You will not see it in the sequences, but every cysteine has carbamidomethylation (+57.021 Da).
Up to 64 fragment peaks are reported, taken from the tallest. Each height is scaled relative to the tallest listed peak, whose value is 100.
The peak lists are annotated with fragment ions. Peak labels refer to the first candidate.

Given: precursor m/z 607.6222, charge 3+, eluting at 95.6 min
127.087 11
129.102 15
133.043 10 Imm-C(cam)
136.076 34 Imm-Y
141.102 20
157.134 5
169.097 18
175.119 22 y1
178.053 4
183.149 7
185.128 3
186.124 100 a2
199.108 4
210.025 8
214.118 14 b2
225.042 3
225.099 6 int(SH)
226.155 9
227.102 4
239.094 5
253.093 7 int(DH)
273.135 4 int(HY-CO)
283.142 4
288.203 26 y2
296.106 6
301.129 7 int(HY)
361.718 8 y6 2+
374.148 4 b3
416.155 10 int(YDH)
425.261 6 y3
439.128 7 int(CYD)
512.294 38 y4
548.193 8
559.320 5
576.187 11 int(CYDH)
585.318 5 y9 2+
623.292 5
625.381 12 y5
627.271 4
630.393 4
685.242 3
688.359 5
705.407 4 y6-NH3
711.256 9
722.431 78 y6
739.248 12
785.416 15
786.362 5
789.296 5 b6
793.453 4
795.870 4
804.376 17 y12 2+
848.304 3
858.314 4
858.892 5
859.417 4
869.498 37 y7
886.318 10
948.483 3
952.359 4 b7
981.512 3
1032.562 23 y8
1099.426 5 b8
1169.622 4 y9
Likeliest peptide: NVCYDHYFPISHIR (prob. 99%)
PTMs: only the fixed ones
Formula: C83H117N23O22S
Calculated monoisotopic mass: 1819.8464 Da
Mass error: -0.9 ppm
Backbone bonds with an ion: 11 of 13
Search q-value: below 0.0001
From protein: Gap junction beta-2 protein (GJB2, P29033)
Position in protein: 62-75
Organism: Homo sapiens
Observed mass: 1819.845 Da
Residues the ladder does not order: N1-V2, Y4-D5

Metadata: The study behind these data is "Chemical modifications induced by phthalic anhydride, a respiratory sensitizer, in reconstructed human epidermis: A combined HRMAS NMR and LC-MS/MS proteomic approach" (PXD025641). The material is from Homo sapiens. Conditions of this sample: material: reconstructed human epidermis; treatment: phthalic anhydride (13C). Digestion was done with trypsin. MS instrument: Q Exactive HF.